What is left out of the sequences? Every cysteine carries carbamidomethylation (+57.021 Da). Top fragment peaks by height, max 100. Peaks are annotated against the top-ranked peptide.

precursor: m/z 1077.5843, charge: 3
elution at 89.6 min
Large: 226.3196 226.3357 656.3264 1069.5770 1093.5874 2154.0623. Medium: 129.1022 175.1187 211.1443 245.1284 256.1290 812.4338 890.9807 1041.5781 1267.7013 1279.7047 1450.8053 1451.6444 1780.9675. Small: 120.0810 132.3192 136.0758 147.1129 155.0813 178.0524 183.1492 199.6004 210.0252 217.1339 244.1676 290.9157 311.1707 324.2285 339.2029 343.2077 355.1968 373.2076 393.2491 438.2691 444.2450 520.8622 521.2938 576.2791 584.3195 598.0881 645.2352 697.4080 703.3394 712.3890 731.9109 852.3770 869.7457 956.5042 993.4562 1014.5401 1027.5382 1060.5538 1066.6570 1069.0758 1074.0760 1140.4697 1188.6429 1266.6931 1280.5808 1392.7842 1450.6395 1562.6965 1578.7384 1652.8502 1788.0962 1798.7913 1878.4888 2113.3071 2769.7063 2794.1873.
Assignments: y1+ +K = 147.1129 | y3+ +PE = 373.2076 | y4+ +A = 444.2450 | y6+ +PD = 656.3264 | y10+ = 1093.5874 | y13+ +PFI = 1450.8053 | y15+ +SD = 1652.8502 | b7+ = 697.4080 | b8+ +D = 812.4338 | b10+ +SG = 956.5042 | b11+ +I = 1069.5770 | b13+ +PL = 1279.7047 | b14+ +L = 1392.7842 | b18+ = 1780.9675 | b18++ = 890.9807 | y1-H2O+ = 129.1022 | y3-H2O+ = 355.1968 | y11-H2O+ = 1188.6429 | b15-NH3++ = 731.9109 | a11+ = 1041.5781 | int IPL = 324.2285 | int PLQ = 339.2029 | int PLQV = 438.2691 | F immonium = 120.0810
Best match: RKGGQAVDSGIPLLSVSDPFIPLQVPDAPEK
Estimated confidence: very likely
PTMs: none
Calculated monoisotopic mass: 3229.7347 Da
Mass error: -1.1 ppm
From protein: AP2-associated protein kinase 1 (Aak1, P0C1X8)
Position in protein: 761-791
Organism: Rattus norvegicus
Order not fixed by the main ion series: R1-V7, S9-G10, P12-L13, S15-V16, S17-D18, P19-I21, P22-V25, P26-D27, P29-E30

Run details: Species: Rattus norvegicus. Experimental condition: strain: Brown Norway; material: visual cortex. The proteins had been digested by trypsin. Instrument = Orbitrap Exploris 480.